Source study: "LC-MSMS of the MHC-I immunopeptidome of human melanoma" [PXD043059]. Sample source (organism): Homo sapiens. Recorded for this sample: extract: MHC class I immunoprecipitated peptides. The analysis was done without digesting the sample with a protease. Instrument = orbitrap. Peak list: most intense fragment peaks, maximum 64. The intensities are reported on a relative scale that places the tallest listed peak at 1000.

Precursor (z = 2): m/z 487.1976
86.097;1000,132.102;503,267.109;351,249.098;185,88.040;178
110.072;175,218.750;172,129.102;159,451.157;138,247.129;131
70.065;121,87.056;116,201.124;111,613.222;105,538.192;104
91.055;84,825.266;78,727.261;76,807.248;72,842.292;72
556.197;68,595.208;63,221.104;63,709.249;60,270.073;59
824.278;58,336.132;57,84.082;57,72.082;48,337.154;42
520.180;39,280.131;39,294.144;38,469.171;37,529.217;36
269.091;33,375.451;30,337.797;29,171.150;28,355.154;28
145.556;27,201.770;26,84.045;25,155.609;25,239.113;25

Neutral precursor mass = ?
972.381 Da, from (m/z − 1.00728) × 2.

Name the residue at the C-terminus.
Leucine or isoleucine (L/I)

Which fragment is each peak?
84.05 (immonium E-H2O); 86.10 (immonium L/I); 87.06 (immonium N); 88.04 (immonium D); 110.07 (immonium H); 132.10 (y1); 239.11 (a2); 247.13 (y2); 249.10 (b2-H2O); 267.11 (b2); 336.13 (b3-H2O); 451.16 (b4-H2O); 469.17 (b4); 538.19 (b5-H2O); 556.20 (b5); 595.21 (b6-H2O); 613.22 (b6); 709.25 (b7-H2O); 727.26 (b7); 824.28 (b8-H2O); 825.27 (b8-NH3); 842.29 (b8)

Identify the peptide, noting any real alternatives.
EHSDSGNDL
Probability correct: 99%

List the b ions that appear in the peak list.
b2, b4, b5, b6, b7 and b8.

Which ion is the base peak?
m/z: 86.097 | Ion: immonium L/I | Description: the immonium ion of leucine or isoleucine

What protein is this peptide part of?
Claspin (CLSPN, Q9HAW4), residues 1016 to 1024.

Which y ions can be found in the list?
y1 and y2.